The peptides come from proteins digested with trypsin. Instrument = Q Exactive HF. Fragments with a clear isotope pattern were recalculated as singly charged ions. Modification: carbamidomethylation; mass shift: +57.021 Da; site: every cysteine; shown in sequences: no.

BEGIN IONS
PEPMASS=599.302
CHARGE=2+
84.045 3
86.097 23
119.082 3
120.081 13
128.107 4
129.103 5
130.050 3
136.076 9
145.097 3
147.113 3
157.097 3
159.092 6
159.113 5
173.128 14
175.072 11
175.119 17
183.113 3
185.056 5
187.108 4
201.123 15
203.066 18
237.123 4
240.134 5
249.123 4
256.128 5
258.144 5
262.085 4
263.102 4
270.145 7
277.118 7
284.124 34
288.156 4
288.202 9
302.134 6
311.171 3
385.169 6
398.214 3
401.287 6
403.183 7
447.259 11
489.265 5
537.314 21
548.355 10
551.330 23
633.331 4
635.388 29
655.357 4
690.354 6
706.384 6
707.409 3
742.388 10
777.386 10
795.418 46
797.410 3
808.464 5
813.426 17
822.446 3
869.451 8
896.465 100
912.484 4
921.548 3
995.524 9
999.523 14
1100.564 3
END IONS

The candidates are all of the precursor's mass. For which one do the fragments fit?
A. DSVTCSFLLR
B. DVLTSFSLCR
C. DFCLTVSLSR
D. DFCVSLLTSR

(A)
Matches (b and y ions) = 11 for A, 1 for B, 2 for C and 2 for D.

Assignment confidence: 0.99
Identified fragments: imm. L/I = 86.097, imm. F = 120.081, int. SV-CO = 159.113, int. VT-CO = 173.128, a2 = 175.072, y1 = 175.119, int. VT-H2O = 183.113, b2-H2O = 185.056, int. SV = 187.108, int. VT = 201.123, b2 = 203.066, int. TC = 262.085, int. SVT-H2O = 270.145, b3-H2O = 284.124, int. SVT = 288.156, y2 = 288.202, b3 = 302.134, b4-H2O = 385.169, y6²⁺ = 398.214, y3 = 401.287, b4 = 403.183, y8-H2O²⁺ = 489.265, y4 = 548.355, y5 = 635.388, y6 = 795.418, y7 = 896.465